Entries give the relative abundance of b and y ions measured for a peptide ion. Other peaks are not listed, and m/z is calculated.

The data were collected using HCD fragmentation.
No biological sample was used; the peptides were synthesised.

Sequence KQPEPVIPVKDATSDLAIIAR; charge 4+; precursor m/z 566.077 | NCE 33
175.119 : 413 = y1
180.124 : 16 = y3++
236.666 : 130 = y4++
246.156 : 308 = y2
257.161 : 98 = b2
272.184 : 24 = y5++
290.658 : 69 = b5++
328.726 : 18 = y6++
340.192 : 44 = b6++
354.214 : 13 = b3
359.240 : 988 = y3
396.734 : 32 = b7++
445.261 : 11 = b8++
472.324 : 1000 = y4
483.256 : 198 = b4
490.616 : 8 = y14+++
543.361 : 788 = y5
580.309 : 66 = b5
597.328 : 8 = b17+++
616.356 : 29 = b11++
637.359 : 115 = y12++
651.874 : 17 = b12++
656.445 : 86 = y6
679.377 : 484 = b6
686.893 : 20 = y13++
702.398 : 31 = b13++
735.420 : 202 = y14++
745.914 : 11 = b14++
771.472 : 35 = y7
791.962 : 27 = y15++
792.461 : 214 = b7
803.428 : 440 = b15++
858.504 : 37 = y8
859.970 : 28 = b16++
895.488 : 41 = b17++
959.552 : 32 = y9
988.583 : 30 = b9
1030.589 : 21 = y10
1145.616 : 54 = y11
1273.711 : 10 = y12

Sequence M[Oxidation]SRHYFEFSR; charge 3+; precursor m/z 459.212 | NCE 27
175.119 : 92 = y1
205.113 : 23 = y3++
262.151 : 93 = y2
264.621 : 168 = b4++
343.169 : 35 = y5++
346.153 : 349 = b5++
391.176 : 92 = b3
409.219 : 500 = y3
419.687 : 165 = b6++
424.701 : 97 = y6++
484.208 : 200 = b7++
493.230 : 36 = y7++
528.235 : 733 = b4
538.262 : 1000 = y4
557.742 : 19 = b8++
571.281 : 54 = y8++
601.258 : 16 = b9++
614.797 : 200 = y9++
685.330 : 873 = y5
691.298 : 148 = b5
838.366 : 15 = b6
848.394 : 163 = y6

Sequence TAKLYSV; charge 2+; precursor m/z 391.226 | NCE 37
118.086 : 1000 = y1
173.092 : 349 = b2
205.118 : 677 = y2
301.187 : 125 = b3
368.182 : 55 = y3
414.271 : 455 = b4
577.334 : 70 = b5
609.361 : 91 = y5
664.366 : 23 = b6
680.398 : 35 = y6

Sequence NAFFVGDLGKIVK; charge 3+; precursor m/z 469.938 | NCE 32
147.113 : 224 = y1
186.087 : 371 = b2
246.181 : 127 = y2
272.694 : 22 = y5++
329.237 : 172 = y6++
333.156 : 219 = b3
359.265 : 98 = y3
386.750 : 48 = y7++
415.261 : 293 = y8++
464.795 : 405 = y9++
480.224 : 18 = b4
487.360 : 52 = y4
538.329 : 243 = y10++
544.382 : 333 = y5
579.293 : 11 = b5
611.863 : 91 = y11++
647.382 : 15 = y12++
657.466 : 306 = y6
772.493 : 123 = y7
829.514 : 1000 = y8
928.583 : 474 = y9
1075.651 : 54 = y10

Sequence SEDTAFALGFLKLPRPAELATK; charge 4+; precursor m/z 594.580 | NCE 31
147.113 : 144 = y1
217.082 : 982 = b2
248.160 : 91 = y2
319.198 : 22 = y3
332.109 : 240 = b3
432.282 : 57 = y4
433.157 : 86 = b4
491.788 : 64 = y9++
504.194 : 29 = b5
514.312 : 107 = y14+++
548.330 : 124 = y10++
552.007 : 185 = y15+++
575.686 : 339 = y16+++
612.377 : 118 = y11++
624.708 : 724 = y17+++
648.387 : 437 = y18+++
668.919 : 133 = y12++
682.070 : 328 = y19+++
720.412 : 1000 = y20+++
729.414 : 44 = y7
742.453 : 120 = y13++
763.426 : 101 = y21+++
770.964 : 931 = y14++
827.506 : 474 = y15++
863.025 : 595 = y16++
885.515 : 27 = y8
936.559 : 270 = y17++
972.077 : 96 = y18++
982.568 : 81 = y9
1095.652 : 42 = y10

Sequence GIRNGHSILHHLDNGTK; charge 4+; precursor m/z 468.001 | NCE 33
147.113 : 1000 = y1
171.113 : 130 = b2
305.182 : 247 = y3
318.172 : 517 = b6++
327.214 : 86 = b3
361.688 : 659 = b7++
392.701 : 659 = y7++
418.230 : 447 = b8++
419.225 : 543 = y4
474.772 : 309 = b9++
484.260 : 121 = b13+++
498.278 : 122 = b5
517.773 : 128 = y9++
522.275 : 250 = b14+++
534.252 : 463 = y5
543.302 : 505 = b10++
574.315 : 887 = y10++
611.831 : 268 = b11++
617.831 : 286 = y11++
635.337 : 104 = b6
647.336 : 827 = y6
722.369 : 111 = b7
784.395 : 370 = y7
811.419 : 83 = b15++
835.453 : 129 = b8
948.537 : 566 = b9
1085.596 : 143 = b10

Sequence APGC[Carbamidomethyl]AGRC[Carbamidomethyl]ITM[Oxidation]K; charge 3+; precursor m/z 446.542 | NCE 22
147.113 : 20 = y1
169.097 : 114 = b2
226.119 : 13 = b3
294.148 : 9 = y2
335.658 : 8 = b7++
386.149 : 10 = b4
395.196 : 16 = y3
441.220 : 113 = y7++
472.215 : 6 = b9++
476.739 : 83 = y8++
522.739 : 7 = b10++
556.754 : 68 = y9++
585.265 : 1000 = y10++
596.257 : 29 = b11++
633.791 : 559 = y11++
668.311 : 6 = y5

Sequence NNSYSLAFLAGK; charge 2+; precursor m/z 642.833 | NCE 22
147.113 : 31 = y1
204.134 : 270 = y2
229.093 : 1000 = b2
275.171 : 266 = y3
316.125 : 338 = b3
388.255 : 201 = y4
479.188 : 66 = b4
485.274 : 15 = y9++
528.790 : 17 = y10++
535.324 : 244 = y5
566.221 : 42 = b5
585.811 : 86 = y11++
606.361 : 444 = y6
679.305 : 27 = b6
719.445 : 256 = y7
750.342 : 28 = b7
806.477 : 821 = y8
897.410 : 19 = b8
969.540 : 596 = y9
1010.494 : 27 = b9
1056.572 : 777 = y10
1081.531 : 28 = b10
1138.553 : 6 = b11
1170.615 : 12 = y11

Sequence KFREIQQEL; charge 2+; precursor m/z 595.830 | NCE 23
132.102 : 20 = y1
261.145 : 33 = y2
389.203 : 57 = y3
401.732 : 34 = b6++
465.761 : 192 = b7++
517.262 : 42 = y4
530.283 : 1000 = b8++
674.398 : 104 = b5
802.457 : 181 = b6
915.489 : 63 = y7
930.516 : 131 = b7
1062.558 : 139 = y8

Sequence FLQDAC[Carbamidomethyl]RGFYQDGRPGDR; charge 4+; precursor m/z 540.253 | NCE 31
175.119 : 65 = y1
222.614 : 6 = y4++
261.160 : 51 = b2
329.175 : 206 = y6++
444.220 : 22 = y4
450.718 : 12 = y8++
475.232 : 11 = y12+++
504.245 : 16 = b4
528.576 : 18 = y13+++
532.249 : 33 = y9++
552.255 : 115 = y14+++
590.597 : 191 = y15+++
633.283 : 1000 = y16+++
634.294 : 231 = y11++
670.978 : 274 = y17+++
772.370 : 13 = y7

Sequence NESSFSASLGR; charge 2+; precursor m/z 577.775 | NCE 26
175.119 : 12 = y1
232.140 : 58 = y2
244.093 : 569 = b2
331.125 : 96 = b3
345.224 : 47 = y3
369.201 : 11 = y7++
418.157 : 21 = b4
432.257 : 142 = y4
503.294 : 166 = y5
520.754 : 28 = y10++
590.326 : 411 = y6
652.257 : 8 = b6
737.394 : 315 = y7
824.426 : 408 = y8
911.458 : 1000 = y9
1040.501 : 8 = y10

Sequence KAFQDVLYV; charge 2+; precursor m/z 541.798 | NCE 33
118.086 : 413 = y1
200.139 : 19 = b2
281.150 : 773 = y2
295.650 : 36 = b5++
345.184 : 10 = b6++
347.208 : 51 = b3
394.234 : 10 = y3
475.266 : 70 = b4
590.293 : 416 = b5
689.362 : 715 = b6
802.446 : 1000 = b7
965.509 : 159 = b8

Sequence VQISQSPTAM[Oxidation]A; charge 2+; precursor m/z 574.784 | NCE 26
228.134 : 1000 = b2
237.090 : 607 = y2
308.127 : 181 = y3
341.218 : 262 = b3
409.175 : 29 = y4
428.250 : 75 = b4
506.228 : 621 = y5
556.309 : 109 = b5
593.260 : 441 = y6
643.341 : 186 = b6
808.351 : 106 = y8
841.441 : 73 = b8
912.479 : 225 = b9
921.435 : 153 = y9